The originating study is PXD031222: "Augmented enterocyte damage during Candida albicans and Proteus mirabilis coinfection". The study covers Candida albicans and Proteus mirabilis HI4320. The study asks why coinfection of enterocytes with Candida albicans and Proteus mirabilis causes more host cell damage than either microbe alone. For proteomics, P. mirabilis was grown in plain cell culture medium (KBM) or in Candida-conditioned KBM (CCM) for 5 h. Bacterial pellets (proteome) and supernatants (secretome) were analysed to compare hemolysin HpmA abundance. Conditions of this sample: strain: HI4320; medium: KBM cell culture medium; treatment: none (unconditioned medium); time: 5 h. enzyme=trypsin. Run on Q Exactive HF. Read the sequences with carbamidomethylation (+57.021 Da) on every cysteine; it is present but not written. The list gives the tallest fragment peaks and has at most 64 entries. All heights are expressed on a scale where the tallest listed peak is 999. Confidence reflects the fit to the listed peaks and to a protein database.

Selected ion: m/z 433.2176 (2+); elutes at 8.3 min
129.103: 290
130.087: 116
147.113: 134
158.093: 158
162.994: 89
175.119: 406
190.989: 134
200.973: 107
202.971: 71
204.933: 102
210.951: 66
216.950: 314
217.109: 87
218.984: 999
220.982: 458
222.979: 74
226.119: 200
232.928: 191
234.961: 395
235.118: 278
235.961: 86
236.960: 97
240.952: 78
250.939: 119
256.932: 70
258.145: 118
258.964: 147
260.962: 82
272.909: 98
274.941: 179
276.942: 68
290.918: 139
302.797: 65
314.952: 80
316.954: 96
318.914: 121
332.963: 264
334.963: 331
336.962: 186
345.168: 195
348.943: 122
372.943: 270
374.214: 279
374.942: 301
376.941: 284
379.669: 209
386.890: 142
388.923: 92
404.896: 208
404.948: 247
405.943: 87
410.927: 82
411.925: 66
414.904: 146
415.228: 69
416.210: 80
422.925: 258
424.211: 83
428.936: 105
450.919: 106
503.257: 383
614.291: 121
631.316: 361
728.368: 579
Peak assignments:
| m/z | ion |
|---|---|
| 175.119 | y1 |
| 374.214 | y4 |
| 503.257 | y5 |
| 631.316 | y6 |
| 728.368 | y7 |
| 235.118 | b2 |
| 158.093 | y1-NH3 |
| 614.291 | y6-NH3 |
| 217.109 | b2-H2O |
| 345.168 | b3-H2O |
| 424.211 | precursor-H2O++ |
First choice: HPQEGAAR (firm, 99%)
Mods: none; Precursor error: +0.5 ppm; Explained intensity: 24%; Bonds covered: 5 of 7; From protein: Aspartate carbamoyltransferase catalytic subunit (pyrB, B4F2M2); Protein positions: 107-114; Species: Proteus mirabilis; Neutral mass: 864.421 Da; Residues whose order the peaks leave open: G5-A7